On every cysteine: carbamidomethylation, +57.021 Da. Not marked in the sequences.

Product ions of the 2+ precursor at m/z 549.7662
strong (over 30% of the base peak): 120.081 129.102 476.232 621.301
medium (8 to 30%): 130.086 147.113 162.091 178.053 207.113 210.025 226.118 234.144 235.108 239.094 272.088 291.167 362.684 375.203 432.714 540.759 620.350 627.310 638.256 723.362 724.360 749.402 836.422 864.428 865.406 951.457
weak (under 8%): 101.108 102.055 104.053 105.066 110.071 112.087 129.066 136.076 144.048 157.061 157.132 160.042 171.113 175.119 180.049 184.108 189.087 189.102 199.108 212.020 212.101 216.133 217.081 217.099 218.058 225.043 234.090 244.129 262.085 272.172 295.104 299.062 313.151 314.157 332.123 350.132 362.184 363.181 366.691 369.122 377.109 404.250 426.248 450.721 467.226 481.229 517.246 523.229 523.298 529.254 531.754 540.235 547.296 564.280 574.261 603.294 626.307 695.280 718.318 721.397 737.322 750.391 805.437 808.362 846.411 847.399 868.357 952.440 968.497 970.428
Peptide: FSDKGCLGSK
Assignment confidence: 99%
Modifications: only the fixed ones
Chemical formula: C46H75N13O16S
Mass error: +0.3 ppm
Matched intensity: 63%
From protein: Spermatogenesis-associated protein 31E1 (SPATA31E1, Q6ZUB1)
Position in protein: 702-711
Protein's organism: Homo sapiens
Neutral mass: 1097.518 Da
Explained peaks: {"imm. K": 101.108, "imm. F": 120.081, "y1-H2O+": 129.102, "y1-NH3+": 130.086, "y1+": 147.113, "internal LG": 171.113, "a2+": 207.113, "y2-H2O+": 216.133, "b2-H2O+": 217.099, "internal GC": 218.058, "y2+": 234.144, "b2+": 235.108, "internal DK": 244.129, "y3+": 291.167, "b3-H2O+": 332.123, "b3+": 350.132, "y7-NH3++": 366.691, "y7++": 375.203, "y4+": 404.250, "y8++": 432.714, "y9-H2O++": 467.226, "y9++": 476.232, "b5-H2O+": 517.246, "prec-H2O++": 540.759, "y5+": 564.280, "y6-H2O+": 603.294, "y6+": 621.301, "b6+": 695.280, "y7+": 749.402, "b7+": 808.362, "y8-H2O+": 846.411, "y8-NH3+": 847.399, "y8+": 864.428, "y9+": 951.457}

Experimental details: The sample analysed here came from Homo sapiens. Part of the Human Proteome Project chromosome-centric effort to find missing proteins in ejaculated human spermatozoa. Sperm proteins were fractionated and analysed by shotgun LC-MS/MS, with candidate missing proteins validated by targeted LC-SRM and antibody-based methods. Conditions of this sample: material: ejaculated spermatozoa. The protease used was trypsin. Ion dissociation was performed by HCD.